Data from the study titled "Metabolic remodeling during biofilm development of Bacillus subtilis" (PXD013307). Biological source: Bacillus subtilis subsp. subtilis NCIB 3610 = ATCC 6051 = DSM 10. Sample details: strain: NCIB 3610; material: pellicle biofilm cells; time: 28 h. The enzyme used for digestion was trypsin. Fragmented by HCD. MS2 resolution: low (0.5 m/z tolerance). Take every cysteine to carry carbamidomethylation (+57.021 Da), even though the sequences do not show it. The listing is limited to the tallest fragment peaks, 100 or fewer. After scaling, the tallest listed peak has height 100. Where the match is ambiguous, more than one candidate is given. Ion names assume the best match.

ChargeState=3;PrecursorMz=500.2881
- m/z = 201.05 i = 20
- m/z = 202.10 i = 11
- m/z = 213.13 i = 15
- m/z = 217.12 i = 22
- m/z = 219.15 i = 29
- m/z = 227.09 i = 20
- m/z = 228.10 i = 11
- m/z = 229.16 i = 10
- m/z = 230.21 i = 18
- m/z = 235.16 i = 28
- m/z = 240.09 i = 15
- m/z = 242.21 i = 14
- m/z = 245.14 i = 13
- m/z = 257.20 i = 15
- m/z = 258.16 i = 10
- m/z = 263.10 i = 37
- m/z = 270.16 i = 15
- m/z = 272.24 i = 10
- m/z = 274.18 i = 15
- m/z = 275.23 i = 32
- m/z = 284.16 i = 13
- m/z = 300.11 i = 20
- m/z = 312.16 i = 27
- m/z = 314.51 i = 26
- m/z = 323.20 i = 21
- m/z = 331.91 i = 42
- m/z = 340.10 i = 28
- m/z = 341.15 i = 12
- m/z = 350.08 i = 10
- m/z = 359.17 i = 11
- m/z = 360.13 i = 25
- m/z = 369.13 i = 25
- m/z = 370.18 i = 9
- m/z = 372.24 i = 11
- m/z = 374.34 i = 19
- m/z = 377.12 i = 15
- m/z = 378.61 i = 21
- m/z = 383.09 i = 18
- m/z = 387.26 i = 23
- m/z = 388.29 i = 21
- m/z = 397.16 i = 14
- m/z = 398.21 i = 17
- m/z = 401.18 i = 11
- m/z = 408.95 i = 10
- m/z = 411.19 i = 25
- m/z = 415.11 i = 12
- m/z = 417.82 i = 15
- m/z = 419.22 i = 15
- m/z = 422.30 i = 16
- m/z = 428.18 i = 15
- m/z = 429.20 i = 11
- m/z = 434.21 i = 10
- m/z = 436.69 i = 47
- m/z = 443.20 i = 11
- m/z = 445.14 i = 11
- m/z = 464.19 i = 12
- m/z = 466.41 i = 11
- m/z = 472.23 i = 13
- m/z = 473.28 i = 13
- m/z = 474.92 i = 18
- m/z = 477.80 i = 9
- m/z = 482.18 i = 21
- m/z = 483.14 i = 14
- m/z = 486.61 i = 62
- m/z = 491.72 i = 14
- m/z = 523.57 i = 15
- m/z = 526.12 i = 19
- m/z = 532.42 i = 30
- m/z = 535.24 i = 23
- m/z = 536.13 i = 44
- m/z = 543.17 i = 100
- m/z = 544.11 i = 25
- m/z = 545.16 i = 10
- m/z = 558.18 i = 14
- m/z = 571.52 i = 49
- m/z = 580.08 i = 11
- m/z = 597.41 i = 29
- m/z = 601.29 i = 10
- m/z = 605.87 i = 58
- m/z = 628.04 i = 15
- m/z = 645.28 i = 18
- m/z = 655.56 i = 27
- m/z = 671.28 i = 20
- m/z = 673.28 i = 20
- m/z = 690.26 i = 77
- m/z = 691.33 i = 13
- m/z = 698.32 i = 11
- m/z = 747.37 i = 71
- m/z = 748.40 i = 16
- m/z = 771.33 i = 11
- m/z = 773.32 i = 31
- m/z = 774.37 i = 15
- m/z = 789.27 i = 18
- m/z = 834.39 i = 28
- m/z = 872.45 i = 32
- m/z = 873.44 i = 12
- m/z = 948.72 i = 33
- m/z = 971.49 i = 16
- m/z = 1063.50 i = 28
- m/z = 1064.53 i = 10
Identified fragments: 217.12 -> a2; 245.14 -> b2; 275.23 -> y2; 340.10 -> b3-H2O; 387.26 -> y6^2+; 436.69 -> y7^2+; 486.61 -> y8^2+; 536.13 -> y9^2+; 571.52 -> y10^2+; 628.04 -> y11^2+; 645.28 -> y5; 773.32 -> y6; 774.37 -> y6 iso1; 872.45 -> y7; 873.44 -> y7 iso1; 971.49 -> y8
Best hit: EDIAVVVQEQLKK [high, 99%]
Mods: none
Chemical formula: C66H115N17O22
Calculated mass: 1497.8403 Da
Explained intensity: 21%
Bond coverage: 8 of 12
Measured neutral mass: 1497.842 Da
Stretches of unproven order: E1-D2, E9-L11